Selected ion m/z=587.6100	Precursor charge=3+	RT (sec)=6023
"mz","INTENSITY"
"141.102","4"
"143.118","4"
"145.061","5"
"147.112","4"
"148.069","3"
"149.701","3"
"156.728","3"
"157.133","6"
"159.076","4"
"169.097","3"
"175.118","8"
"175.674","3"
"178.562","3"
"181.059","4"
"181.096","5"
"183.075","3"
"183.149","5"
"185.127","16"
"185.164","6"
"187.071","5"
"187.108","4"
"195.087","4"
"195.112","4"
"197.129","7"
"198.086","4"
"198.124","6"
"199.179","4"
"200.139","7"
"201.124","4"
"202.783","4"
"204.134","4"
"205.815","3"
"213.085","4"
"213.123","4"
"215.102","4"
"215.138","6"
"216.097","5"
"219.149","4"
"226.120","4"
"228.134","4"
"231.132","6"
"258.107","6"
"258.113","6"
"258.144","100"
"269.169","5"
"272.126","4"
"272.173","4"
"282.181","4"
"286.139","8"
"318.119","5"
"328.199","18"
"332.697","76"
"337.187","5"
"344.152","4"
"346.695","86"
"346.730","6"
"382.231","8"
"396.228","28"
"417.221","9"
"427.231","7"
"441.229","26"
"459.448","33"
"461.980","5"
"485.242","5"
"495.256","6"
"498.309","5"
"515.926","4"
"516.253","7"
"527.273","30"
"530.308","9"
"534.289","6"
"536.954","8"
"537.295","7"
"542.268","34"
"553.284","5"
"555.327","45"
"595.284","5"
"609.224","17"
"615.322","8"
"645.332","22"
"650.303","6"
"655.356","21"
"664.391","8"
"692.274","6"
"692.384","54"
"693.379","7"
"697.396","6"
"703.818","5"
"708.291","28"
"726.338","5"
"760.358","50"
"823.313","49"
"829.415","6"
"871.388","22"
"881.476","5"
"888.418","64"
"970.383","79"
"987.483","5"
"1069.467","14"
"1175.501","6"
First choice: RVLEGHVFDVNC[Carbamidomethyl]C[Carbamidomethyl]R
Estimated probability: 90%
Modifications: carbamidomethylation on C12 and carbamidomethylation on C13 | Elemental formula: C73H117N25O22S2 | Precursor mass error: -9.3 ppm | Bonds covered: 8 of 13
Assigned peaks: 175.118 y1 | 609.224 y4 | 708.291 y5 | 823.313 y6 | 970.383 y7 | 1069.467 y8 | 498.309 b4 | 555.327 b5 | 692.384 b6 | 346.695 b6++ | 396.228 b7++ | 527.273 b9++ | 318.119 y2-NH3 | 664.391 a6

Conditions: Sample from Homo sapiens. Sample details: strain: U2OS; material: whole cell lysate; method: SILAC (light vs heavy arginine), Q Exactive Top10 DDA. Proteins were cut into peptides with trypsin. The data were collected using HCD fragmentation.